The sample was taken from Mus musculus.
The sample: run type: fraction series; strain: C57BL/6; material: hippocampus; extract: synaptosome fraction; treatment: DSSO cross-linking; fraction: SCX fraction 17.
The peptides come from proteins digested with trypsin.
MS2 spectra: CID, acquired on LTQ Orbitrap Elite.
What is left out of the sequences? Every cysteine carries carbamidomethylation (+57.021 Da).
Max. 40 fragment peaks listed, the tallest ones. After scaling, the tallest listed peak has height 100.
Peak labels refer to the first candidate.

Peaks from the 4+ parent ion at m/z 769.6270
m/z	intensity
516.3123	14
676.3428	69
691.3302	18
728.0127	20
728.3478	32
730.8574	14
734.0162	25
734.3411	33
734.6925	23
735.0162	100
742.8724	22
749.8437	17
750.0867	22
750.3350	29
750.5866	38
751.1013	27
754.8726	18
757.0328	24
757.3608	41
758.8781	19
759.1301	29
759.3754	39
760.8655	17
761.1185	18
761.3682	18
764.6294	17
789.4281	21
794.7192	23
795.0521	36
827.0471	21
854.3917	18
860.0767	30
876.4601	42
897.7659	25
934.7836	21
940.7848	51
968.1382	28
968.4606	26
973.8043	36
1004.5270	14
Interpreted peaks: -
Candidate sequences: unidentified
Observed mass: 3074.479 Da